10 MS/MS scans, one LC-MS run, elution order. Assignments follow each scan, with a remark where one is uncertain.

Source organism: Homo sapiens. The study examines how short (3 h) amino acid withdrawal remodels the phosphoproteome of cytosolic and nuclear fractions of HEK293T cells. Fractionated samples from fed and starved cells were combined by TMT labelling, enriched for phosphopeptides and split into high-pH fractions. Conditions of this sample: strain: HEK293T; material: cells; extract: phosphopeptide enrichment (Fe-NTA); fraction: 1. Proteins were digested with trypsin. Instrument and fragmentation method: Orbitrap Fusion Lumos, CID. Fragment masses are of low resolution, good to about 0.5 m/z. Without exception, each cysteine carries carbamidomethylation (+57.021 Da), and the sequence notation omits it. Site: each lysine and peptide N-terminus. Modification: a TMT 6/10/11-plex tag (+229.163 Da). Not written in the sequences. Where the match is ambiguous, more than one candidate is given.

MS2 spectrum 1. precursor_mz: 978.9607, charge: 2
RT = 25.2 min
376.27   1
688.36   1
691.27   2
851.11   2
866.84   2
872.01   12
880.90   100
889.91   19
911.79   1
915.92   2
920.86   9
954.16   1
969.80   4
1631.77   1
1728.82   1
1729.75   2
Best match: TKS(ph)DES(ph)GEEK (confidence 80%); else T(ph)KSDES(ph)GEEK (confidence 10%)
Assignments (best match):
376.27   1 "y1"
688.36   1 "b2"
691.27   2 "y4"
851.11   2 "n/a"
866.84   2 "n/a"
872.01   12 "n/a"
880.90   100 "n/a"
889.91   19 "n/a"
911.79   1 "n/a"
915.92   2 "n/a"
920.86   9 "n/a"
954.16   1 "n/a"
969.80   4 "precursor-H2O 2+"
1631.77   1 "n/a"
1728.82   1 "n/a"
1729.75   2 "n/a"

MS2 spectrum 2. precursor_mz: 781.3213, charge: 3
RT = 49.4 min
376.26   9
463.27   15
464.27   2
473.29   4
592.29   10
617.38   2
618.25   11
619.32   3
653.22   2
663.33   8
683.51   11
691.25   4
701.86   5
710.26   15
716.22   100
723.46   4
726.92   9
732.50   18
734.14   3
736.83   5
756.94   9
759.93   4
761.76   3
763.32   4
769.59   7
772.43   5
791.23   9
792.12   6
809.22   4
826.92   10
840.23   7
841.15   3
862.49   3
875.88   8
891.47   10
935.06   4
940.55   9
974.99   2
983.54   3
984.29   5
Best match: DLCPS(ph)EGES(ph)DAEAESK (confidence 90%)
Assignments:
376.26   9 "y1"
463.27   15 "y2"
464.27   2 "y2 13C"
473.29   4 "n/a"
592.29   10 "y3"
617.38   2 "y10-H3PO4 2+"
618.25   11 "b3"
619.32   3 "b3 13C"
653.22   2 "n/a"
663.33   8 "y4"
683.51   11 "n/a"
691.25   4 "b10-H3PO4 2+"
701.86   5 "n/a"
710.26   15 "n/a"
716.22   100 "n/a"
723.46   4 "n/a"
726.92   9 "b11-H3PO4 2+"
732.50   18 "n/a"
734.14   3 "n/a"
736.83   5 "n/a"
756.94   9 "n/a"
759.93   4 "n/a"
761.76   3 "n/a"
763.32   4 "n/a"
769.59   7 "n/a"
772.43   5 "n/a"
791.23   9 "b12-H3PO4 2+"
792.12   6 "n/a"
809.22   4 "n/a"
826.92   10 "b13-H3PO4 2+"
840.23   7 "b12 2+"
841.15   3 "n/a"
862.49   3 "n/a"
875.88   8 "b13 2+"
891.47   10 "b14-H3PO4 2+"
935.06   4 "n/a"
940.55   9 "b14 2+"
974.99   2 "n/a"
983.54   3 "n/a"
984.29   5 "n/a"

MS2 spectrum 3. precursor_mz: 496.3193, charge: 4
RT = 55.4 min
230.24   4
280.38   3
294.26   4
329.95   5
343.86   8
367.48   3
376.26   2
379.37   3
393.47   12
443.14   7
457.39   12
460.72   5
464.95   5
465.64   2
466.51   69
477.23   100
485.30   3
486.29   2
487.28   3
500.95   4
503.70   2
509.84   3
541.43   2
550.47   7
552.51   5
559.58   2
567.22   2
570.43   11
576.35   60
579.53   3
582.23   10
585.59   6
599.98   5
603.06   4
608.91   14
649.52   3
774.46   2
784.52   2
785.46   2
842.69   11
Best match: KVVVS(ph)PTKK (confidence 98%)
Assignments:
230.24   4 "n/a"
280.38   3 "n/a"
294.26   4 "b1 2+"
329.95   5 "n/a"
343.86   8 "b2 2+"
367.48   3 "n/a"
376.26   2 "y1"
379.37   3 "n/a"
393.47   12 "b3 2+"
443.14   7 "n/a"
457.39   12 "y4-H2O 2+"
460.72   5 "n/a"
464.95   5 "n/a"
465.64   2 "n/a"
466.51   69 "y4 2+"
477.23   100 "b5-H3PO4 2+"
485.30   3 "n/a"
486.29   2 "n/a"
487.28   3 "n/a"
500.95   4 "y5-H3PO4 2+"
503.70   2 "n/a"
509.84   3 "n/a"
541.43   2 "n/a"
550.47   7 "n/a"
552.51   5 "n/a"
559.58   2 "n/a"
567.22   2 "n/a"
570.43   11 "n/a"
576.35   60 "b7-H3PO4 2+"
579.53   3 "n/a"
582.23   10 "n/a"
585.59   6 "n/a"
599.98   5 "n/a"
603.06   4 "n/a"
608.91   14 "n/a"
649.52   3 "n/a"
774.46   2 "n/a"
784.52   2 "n/a"
785.46   2 "b3"
842.69   11 "n/a"

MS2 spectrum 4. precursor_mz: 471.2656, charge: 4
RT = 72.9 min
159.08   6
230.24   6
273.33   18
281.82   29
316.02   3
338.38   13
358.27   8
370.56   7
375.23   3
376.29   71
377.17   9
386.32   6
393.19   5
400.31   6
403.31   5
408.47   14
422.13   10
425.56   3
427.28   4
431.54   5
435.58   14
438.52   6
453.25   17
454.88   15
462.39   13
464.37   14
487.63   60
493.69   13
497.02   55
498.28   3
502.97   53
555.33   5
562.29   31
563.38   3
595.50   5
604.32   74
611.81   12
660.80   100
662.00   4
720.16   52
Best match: M(ox)SS(ph)PRLIPLWK (confidence 85%); else M(ox)S(ph)SPRLIPLWK (confidence 15%)
Assignments (best match):
159.08   6 "imm. W"
230.24   6 "n/a"
273.33   18 "n/a"
281.82   29 "y2 2+"
316.02   3 "n/a"
338.38   13 "y3 2+"
358.27   8 "y1-H2O"
370.56   7 "n/a"
375.23   3 "n/a"
376.29   71 "y1"
377.17   9 "n/a"
386.32   6 "n/a"
393.19   5 "n/a"
400.31   6 "n/a"
403.31   5 "n/a"
408.47   14 "n/a"
422.13   10 "n/a"
425.56   3 "n/a"
427.28   4 "n/a"
431.54   5 "n/a"
435.58   14 "n/a"
438.52   6 "n/a"
453.25   17 "n/a"
454.88   15 "n/a"
462.39   13 "n/a"
464.37   14 "b2"
487.63   60 "n/a"
493.69   13 "n/a"
497.02   55 "n/a"
498.28   3 "n/a"
502.97   53 "y10 3+"
555.33   5 "b8-H3PO4 2+"
562.29   31 "y2"
563.38   3 "y2 13C"
595.50   5 "n/a"
604.32   74 "b8 2+"
611.81   12 "b9-H3PO4 2+"
660.80   100 "b9 2+"
662.00   4 "n/a"
720.16   52 "n/a"

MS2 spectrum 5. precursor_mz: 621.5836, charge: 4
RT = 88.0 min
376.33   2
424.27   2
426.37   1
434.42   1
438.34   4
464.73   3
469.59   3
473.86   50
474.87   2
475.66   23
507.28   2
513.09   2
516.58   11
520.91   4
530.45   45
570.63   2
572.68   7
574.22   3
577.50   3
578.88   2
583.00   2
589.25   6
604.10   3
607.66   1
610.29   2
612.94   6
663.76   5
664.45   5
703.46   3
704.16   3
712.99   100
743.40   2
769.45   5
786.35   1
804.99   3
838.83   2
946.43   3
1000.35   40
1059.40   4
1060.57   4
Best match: HTPFYALPSSLERT(ph)PTK (confidence 75%); else HTPFYALPSS(ph)LERTPTK (confidence 10%); else HTPFYALPS(ph)SLERTPTK (confidence 10%)
Assignments (best match):
376.33   2 "n/a"
424.27   2 "n/a"
426.37   1 "n/a"
434.42   1 "n/a"
438.34   4 "b5 2+"
464.73   3 "n/a"
469.59   3 "n/a"
473.86   50 "b6 2+"
474.87   2 "n/a"
475.66   23 "y10 3+"
507.28   2 "n/a"
513.09   2 "n/a"
516.58   11 "n/a"
520.91   4 "n/a"
530.45   45 "b7 2+"
570.63   2 "n/a"
572.68   7 "n/a"
574.22   3 "y3"
577.50   3 "n/a"
578.88   2 "n/a"
583.00   2 "n/a"
589.25   6 "n/a"
604.10   3 "n/a"
607.66   1 "n/a"
610.29   2 "n/a"
612.94   6 "n/a"
663.76   5 "n/a"
664.45   5 "n/a"
703.46   3 "n/a"
704.16   3 "n/a"
712.99   100 "y10 2+"
743.40   2 "n/a"
769.45   5 "y11 2+"
786.35   1 "n/a"
804.99   3 "y12 2+"
838.83   2 "n/a"
946.43   3 "b6"
1000.35   40 "n/a"
1059.40   4 "b7"
1060.57   4 "n/a"

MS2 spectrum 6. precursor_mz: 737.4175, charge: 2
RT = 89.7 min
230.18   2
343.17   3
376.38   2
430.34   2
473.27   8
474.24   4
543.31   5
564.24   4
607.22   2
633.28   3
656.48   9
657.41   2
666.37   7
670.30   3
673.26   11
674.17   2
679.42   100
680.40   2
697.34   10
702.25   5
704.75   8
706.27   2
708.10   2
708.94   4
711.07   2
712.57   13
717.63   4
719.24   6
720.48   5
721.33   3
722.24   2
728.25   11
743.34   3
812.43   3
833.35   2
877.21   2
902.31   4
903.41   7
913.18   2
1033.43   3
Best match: LSLLSS(ph)TSK (confidence 85%); else LSLLS(ph)STSK (confidence 5%)
Assignments (best match):
230.18   2 "n/a"
343.17   3 "b1"
376.38   2 "n/a"
430.34   2 "b2"
473.27   8 "n/a"
474.24   4 "n/a"
543.31   5 "b3"
564.24   4 "y3"
607.22   2 "n/a"
633.28   3 "y4-H3PO4"
656.48   9 "b4"
657.41   2 "b4 13C"
666.37   7 "n/a"
670.30   3 "n/a"
673.26   11 "n/a"
674.17   2 "n/a"
679.42   100 "n/a"
680.40   2 "n/a"
697.34   10 "n/a"
702.25   5 "n/a"
704.75   8 "n/a"
706.27   2 "n/a"
708.10   2 "n/a"
708.94   4 "n/a"
711.07   2 "n/a"
712.57   13 "n/a"
717.63   4 "n/a"
719.24   6 "n/a"
720.48   5 "n/a"
721.33   3 "n/a"
722.24   2 "n/a"
728.25   11 "precursor-H2O 2+"
743.34   3 "b5"
812.43   3 "b6-H3PO4"
833.35   2 "y6-H3PO4"
877.21   2 "n/a"
902.31   4 "n/a"
903.41   7 "n/a"
913.18   2 "n/a"
1033.43   3 "y8-H3PO4"

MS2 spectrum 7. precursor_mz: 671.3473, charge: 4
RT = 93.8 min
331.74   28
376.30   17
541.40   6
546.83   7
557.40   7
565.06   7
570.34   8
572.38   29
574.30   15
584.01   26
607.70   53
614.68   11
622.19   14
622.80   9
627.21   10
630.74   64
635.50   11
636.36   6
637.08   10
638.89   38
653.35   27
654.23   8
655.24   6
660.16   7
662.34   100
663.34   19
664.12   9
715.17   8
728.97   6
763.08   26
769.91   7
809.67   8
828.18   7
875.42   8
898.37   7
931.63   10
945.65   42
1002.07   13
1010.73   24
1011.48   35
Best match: VERPPSPFSM(ox)APQAS(ph)LPPVPPR (confidence 30%); else VERPPS(ph)PFSM(ox)APQASLPPVPPR (confidence 30%); else VERPPSPFS(ph)M(ox)APQASLPPVPPR (confidence 25%)
Assignments (best match):
331.74   28 "y6 2+"
376.30   17 "n/a"
541.40   6 "n/a"
546.83   7 "n/a"
557.40   7 "n/a"
565.06   7 "n/a"
570.34   8 "b8 2+"
572.38   29 "n/a"
574.30   15 "n/a"
584.01   26 "n/a"
607.70   53 "n/a"
614.68   11 "n/a"
622.19   14 "n/a"
622.80   9 "n/a"
627.21   10 "n/a"
630.74   64 "n/a"
635.50   11 "n/a"
636.36   6 "n/a"
637.08   10 "n/a"
638.89   38 "n/a"
653.35   27 "n/a"
654.23   8 "n/a"
655.24   6 "n/a"
660.16   7 "n/a"
662.34   100 "y6"
663.34   19 "y6 13C"
664.12   9 "n/a"
715.17   8 "n/a"
728.97   6 "y13 2+"
763.08   26 "n/a"
769.91   7 "n/a"
809.67   8 "n/a"
828.18   7 "n/a"
875.42   8 "n/a"
898.37   7 "n/a"
931.63   10 "n/a"
945.65   42 "b15-H2O 2+"
1002.07   13 "b16-H2O 2+"
1010.73   24 "b17-H3PO4 2+"
1011.48   35 "b16 2+"

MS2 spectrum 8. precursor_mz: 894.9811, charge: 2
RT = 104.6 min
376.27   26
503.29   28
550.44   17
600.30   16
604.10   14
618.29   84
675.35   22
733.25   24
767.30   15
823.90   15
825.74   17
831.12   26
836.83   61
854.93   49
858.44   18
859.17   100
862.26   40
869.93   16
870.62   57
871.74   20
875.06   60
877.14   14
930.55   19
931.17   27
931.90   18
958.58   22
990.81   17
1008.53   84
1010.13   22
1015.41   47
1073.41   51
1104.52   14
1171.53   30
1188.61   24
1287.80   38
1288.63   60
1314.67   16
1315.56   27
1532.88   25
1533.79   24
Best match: FGS(ph)TLQLDLEK (confidence 90%); else FGST(ph)LQLDLEK (confidence 5%)
Assignments (best match):
376.27   26 "y1"
503.29   28 "b3-H3PO4"
550.44   17 "n/a"
600.30   16 "y3-H2O"
604.10   14 "n/a"
618.29   84 "y3"
675.35   22 "n/a"
733.25   24 "y4"
767.30   15 "n/a"
823.90   15 "n/a"
825.74   17 "n/a"
831.12   26 "n/a"
836.83   61 "n/a"
854.93   49 "n/a"
858.44   18 "n/a"
859.17   100 "n/a"
862.26   40 "n/a"
869.93   16 "n/a"
870.62   57 "n/a"
871.74   20 "n/a"
875.06   60 "n/a"
877.14   14 "n/a"
930.55   19 "n/a"
931.17   27 "n/a"
931.90   18 "n/a"
958.58   22 "b7-H3PO4"
990.81   17 "n/a"
1008.53   84 "n/a"
1010.13   22 "n/a"
1015.41   47 "n/a"
1073.41   51 "b8-H3PO4"
1104.52   14 "n/a"
1171.53   30 "b8"
1188.61   24 "y8"
1287.80   38 "n/a"
1288.63   60 "n/a"
1314.67   16 "y10-H3PO4"
1315.56   27 "b10-H3PO4"
1532.88   25 "n/a"
1533.79   24 "n/a"

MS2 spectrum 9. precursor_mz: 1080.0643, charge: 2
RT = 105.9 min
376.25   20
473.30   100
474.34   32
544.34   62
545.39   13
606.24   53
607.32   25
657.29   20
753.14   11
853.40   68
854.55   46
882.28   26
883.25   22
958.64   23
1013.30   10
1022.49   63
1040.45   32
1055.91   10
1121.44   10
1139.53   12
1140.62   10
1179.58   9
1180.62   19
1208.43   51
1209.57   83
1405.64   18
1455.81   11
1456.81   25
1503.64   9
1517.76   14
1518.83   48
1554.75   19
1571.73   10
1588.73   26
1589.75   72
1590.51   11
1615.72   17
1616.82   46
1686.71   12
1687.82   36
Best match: NFDFEGSLS(ph)PVIAPK (confidence 98%)
Assignments:
376.25   20 "y1"
473.30   100 "y2"
474.34   32 "y2 13C"
544.34   62 "y3"
545.39   13 "y3 13C"
606.24   53 "b3"
607.32   25 "b3 13C"
657.29   20 "y4"
753.14   11 "b4"
853.40   68 "y6"
854.55   46 "y6 13C"
882.28   26 "b5"
883.25   22 "n/a"
958.64   23 "n/a"
1013.30   10 "n/a"
1022.49   63 "n/a"
1040.45   32 "n/a"
1055.91   10 "n/a"
1121.44   10 "b8-H2O"
1139.53   12 "b8"
1140.62   10 "b8 13C"
1179.58   9 "y10-H3PO4"
1180.62   19 "n/a"
1208.43   51 "b9-H3PO4"
1209.57   83 "n/a"
1405.64   18 "n/a"
1455.81   11 "y12-H3PO4"
1456.81   25 "n/a"
1503.64   9 "n/a"
1517.76   14 "b12-H3PO4"
1518.83   48 "n/a"
1554.75   19 "n/a"
1571.73   10 "n/a"
1588.73   26 "b13-H3PO4"
1589.75   72 "n/a"
1590.51   11 "n/a"
1615.72   17 "b12"
1616.82   46 "n/a"
1686.71   12 "b13"
1687.82   36 "n/a"

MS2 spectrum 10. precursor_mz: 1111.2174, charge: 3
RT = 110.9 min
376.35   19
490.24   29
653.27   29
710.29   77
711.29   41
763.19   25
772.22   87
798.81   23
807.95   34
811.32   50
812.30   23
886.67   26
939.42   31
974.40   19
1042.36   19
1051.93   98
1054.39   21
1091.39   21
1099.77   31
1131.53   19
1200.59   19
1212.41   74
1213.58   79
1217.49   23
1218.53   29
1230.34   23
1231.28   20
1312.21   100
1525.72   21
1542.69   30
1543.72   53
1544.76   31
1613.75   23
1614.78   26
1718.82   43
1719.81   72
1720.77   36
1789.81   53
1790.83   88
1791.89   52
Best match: QLAY(ph)STVGTPDYIAPEVFMQTGYNK (confidence 35%); else QLAYS(ph)TVGTPDYIAPEVFMQTGYNK (confidence 30%); else QLAYSTVGT(ph)PDYIAPEVFMQTGYNK (confidence 10%); else QLAYST(ph)VGTPDYIAPEVFMQTGYNK (confidence 5%); else none of these (confidence 20%)
Assignments (best match):
376.35   19 "y1"
490.24   29 "y2"
653.27   29 "y3"
710.29   77 "y4"
711.29   41 "y4 13C"
763.19   25 "n/a"
772.22   87 "n/a"
798.81   23 "y12-NH3 2+ or y12-H2O 2+"
807.95   34 "n/a"
811.32   50 "y5"
812.30   23 "y5 13C"
886.67   26 "n/a"
939.42   31 "y6"
974.40   19 "n/a"
1042.36   19 "y16-H2O 2+"
1051.93   98 "y16 2+"
1054.39   21 "b7-H2O"
1091.39   21 "n/a"
1099.77   31 "n/a"
1131.53   19 "b18 2+"
1200.59   19 "y8-NH3"
1212.41   74 "b9-H2O"
1213.58   79 "n/a"
1217.49   23 "y8"
1218.53   29 "n/a"
1230.34   23 "y20 2+ or b9"
1231.28   20 "n/a"
1312.21   100 "n/a"
1525.72   21 "y11-NH3"
1542.69   30 "y11"
1543.72   53 "n/a"
1544.76   31 "n/a"
1613.75   23 "y12"
1614.78   26 "y12 13C"
1718.82   43 "b13"
1719.81   72 "n/a"
1720.77   36 "n/a"
1789.81   53 "b14"
1790.83   88 "n/a"
1791.89   52 "n/a"